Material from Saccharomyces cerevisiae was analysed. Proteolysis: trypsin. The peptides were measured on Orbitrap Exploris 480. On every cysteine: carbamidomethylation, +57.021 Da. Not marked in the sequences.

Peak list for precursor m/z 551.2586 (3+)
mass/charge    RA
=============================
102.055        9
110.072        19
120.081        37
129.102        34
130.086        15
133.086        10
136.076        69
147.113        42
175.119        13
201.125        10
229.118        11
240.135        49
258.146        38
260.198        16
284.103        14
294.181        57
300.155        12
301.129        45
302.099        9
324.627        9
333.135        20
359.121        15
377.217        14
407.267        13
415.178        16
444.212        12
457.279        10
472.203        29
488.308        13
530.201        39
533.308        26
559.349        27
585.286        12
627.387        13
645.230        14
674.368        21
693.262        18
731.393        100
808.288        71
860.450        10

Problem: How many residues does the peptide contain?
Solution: Its length is 14 residues.

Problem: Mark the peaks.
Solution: 147.11 [y1], 260.20 [y2], 488.31 [y4], 559.35 [y5], 674.37 [y6], 731.39 [y7], 301.13 [b2], 415.18 [b3], 530.20 [b4], 693.26 [b5], 808.29 [b6], 129.10 [y1-H2O], 130.09 [y1-NH3], 201.13 [internal DL-CO], 229.12 [internal DL], 300.16 [internal ADL], 302.10 [internal DAD], 359.12 [internal GDAD], 110.07 [imm H], 136.08 [imm Y]

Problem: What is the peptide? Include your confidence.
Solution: YHNDYDLGDADLIK [99%]